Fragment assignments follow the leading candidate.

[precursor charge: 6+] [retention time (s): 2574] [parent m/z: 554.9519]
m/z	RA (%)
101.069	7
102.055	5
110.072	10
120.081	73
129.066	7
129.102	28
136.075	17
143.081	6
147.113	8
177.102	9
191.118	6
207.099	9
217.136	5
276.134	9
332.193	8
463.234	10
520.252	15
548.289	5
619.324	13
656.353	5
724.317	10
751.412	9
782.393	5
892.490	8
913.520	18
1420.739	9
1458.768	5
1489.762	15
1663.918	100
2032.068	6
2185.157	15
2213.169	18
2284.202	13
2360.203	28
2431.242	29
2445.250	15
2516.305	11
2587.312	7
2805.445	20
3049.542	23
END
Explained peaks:
mz,ion
101.069,a(2)
110.072,immonium H
120.081,immonium F
129.066,b(2)
129.102,y(1)-H2O
147.113,y(1)
276.134,b(3)
332.193,y(3)
463.234,y(4)
520.252,y(5)
619.324,y(6)
1489.762,y(28)^2
2032.068,y(19)-H2O
2805.445,b(27)
3049.542,y(29)
Proposed sequence: AGFAGDDAPRAVFPSIVGRPRHQGVM[+15.9949]VGMGQK (85%)
Modified residues: oxidation on M26
Molecular formula: C144H230N46O41S2
Calculated monoisotopic mass: 3323.6768 Da
Mass error: -2.7 ppm
Explained intensity: 41%
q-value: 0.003

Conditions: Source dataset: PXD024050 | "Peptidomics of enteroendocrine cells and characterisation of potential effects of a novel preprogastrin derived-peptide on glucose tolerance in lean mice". organism=Mus musculus. FACS-sorted cells or tissue homogenised in 6 M guanidine HCl, 80% acetonitrile precipitation, HLB µElution SPE, reduction and alkylation; nano-flow LC-MS/MS on Q Exactive Plus, data-dependent acquisition, PEAKS identification. Peptides were generated by digestion with trypsin.